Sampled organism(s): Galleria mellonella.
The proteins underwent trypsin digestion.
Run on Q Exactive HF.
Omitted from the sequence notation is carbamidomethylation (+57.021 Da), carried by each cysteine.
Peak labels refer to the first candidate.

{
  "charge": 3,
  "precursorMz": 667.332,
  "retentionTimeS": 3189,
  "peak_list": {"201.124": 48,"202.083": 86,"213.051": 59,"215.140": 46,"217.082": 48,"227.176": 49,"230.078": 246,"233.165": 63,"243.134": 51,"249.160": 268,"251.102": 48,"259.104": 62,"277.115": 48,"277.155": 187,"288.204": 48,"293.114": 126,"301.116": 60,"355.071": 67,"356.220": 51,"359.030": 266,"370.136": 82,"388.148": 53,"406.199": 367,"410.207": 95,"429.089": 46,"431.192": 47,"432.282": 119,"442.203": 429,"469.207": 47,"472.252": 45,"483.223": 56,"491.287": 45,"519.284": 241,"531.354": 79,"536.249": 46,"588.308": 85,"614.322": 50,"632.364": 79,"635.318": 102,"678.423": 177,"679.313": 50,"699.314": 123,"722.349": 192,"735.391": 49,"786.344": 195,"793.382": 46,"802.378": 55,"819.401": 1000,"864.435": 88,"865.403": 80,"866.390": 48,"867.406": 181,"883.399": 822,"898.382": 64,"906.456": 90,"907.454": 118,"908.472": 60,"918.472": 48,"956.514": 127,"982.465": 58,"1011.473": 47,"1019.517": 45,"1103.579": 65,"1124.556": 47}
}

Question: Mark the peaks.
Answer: [(249.160, "a2"), (259.104, "int(SNG)"), (277.155, "b2"), (356.220, "int(ELL)"), (406.199, "b3"), (410.207, "y7-CH4SO 2+"), (442.203, "y7 2+"), (472.252, "y4-CH4SO"), (483.223, "y8-NH3 2+"), (491.287, "a4"), (519.284, "b4"), (536.249, "y4"), (632.364, "b5"), (635.318, "y5-CH4SO"), (699.314, "y5"), (722.349, "y6-CH4SO"), (786.344, "y6"), (819.401, "y7-CH4SO"), (883.399, "y7"), (918.472, "y8-CH4SO"), (982.465, "y8")]

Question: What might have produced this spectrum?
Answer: IYELLSNGQVPSYM(+15.99)VDR - 99%

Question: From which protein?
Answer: Arylphorin (LOC113516268, Q24995), residues 589 to 605.